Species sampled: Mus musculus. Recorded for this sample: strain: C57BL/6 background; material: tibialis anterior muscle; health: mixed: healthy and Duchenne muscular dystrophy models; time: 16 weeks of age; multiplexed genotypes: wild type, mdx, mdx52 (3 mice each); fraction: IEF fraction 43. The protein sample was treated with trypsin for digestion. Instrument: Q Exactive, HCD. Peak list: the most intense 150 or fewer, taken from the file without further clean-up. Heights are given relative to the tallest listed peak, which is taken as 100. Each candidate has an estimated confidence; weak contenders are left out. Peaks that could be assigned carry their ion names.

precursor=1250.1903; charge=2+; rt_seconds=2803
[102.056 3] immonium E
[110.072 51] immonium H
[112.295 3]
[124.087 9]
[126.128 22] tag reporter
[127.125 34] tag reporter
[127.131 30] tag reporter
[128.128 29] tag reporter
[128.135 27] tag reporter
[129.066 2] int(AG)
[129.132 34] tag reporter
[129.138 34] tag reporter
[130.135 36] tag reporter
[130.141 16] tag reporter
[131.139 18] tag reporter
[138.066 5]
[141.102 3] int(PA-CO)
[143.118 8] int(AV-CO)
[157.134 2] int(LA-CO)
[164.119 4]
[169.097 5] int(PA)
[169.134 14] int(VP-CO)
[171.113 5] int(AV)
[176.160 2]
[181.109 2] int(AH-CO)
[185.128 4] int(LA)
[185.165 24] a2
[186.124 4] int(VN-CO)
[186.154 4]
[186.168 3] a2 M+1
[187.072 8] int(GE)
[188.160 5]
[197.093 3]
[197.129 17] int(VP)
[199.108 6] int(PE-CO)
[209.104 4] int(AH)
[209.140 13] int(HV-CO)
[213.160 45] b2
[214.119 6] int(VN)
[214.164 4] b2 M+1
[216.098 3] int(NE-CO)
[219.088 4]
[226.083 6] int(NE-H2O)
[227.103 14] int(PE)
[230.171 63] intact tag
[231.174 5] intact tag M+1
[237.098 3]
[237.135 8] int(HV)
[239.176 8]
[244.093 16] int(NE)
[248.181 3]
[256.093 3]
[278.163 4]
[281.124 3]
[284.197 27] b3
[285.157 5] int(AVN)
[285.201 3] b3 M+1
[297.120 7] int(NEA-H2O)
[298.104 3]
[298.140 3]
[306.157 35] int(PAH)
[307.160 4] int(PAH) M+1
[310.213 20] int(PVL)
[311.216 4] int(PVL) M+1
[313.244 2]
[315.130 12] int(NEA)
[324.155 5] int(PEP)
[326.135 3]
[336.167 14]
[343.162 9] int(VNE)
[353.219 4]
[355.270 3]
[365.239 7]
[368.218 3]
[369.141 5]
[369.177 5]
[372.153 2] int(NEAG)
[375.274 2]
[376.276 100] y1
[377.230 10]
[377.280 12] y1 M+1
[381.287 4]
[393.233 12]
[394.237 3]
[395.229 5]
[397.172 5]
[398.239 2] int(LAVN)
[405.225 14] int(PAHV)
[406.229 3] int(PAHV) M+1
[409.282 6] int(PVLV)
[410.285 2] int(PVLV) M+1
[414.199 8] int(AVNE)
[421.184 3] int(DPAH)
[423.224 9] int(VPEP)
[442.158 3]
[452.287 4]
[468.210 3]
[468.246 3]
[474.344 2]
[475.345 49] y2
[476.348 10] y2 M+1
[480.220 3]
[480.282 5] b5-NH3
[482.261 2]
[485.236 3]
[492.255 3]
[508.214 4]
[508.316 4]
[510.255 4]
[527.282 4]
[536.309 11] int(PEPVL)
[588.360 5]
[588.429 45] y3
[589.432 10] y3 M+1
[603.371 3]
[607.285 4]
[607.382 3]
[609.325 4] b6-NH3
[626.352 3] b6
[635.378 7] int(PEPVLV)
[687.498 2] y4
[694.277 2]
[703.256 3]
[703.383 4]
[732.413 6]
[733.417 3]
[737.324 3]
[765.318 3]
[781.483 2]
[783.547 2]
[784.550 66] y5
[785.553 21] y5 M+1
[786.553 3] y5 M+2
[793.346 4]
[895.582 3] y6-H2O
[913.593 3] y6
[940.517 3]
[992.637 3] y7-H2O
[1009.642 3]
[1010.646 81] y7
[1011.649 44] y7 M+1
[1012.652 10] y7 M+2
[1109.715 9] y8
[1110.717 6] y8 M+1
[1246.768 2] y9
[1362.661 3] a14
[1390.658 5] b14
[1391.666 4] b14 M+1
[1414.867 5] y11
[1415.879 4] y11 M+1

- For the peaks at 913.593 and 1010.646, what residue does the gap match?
  Observed 97.053, residue mass 97.053, matched to proline (P).

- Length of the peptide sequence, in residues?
  It contains 22 residues.

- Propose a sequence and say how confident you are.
  VLAVNEAGESDPAHVPEPVLVK(tmt)
Est. probability: 0.99
Runners-up: none

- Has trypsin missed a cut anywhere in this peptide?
  None present.

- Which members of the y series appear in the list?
  y1, y2, y3, y4, y5, y6, y7, y8, y9 and y11.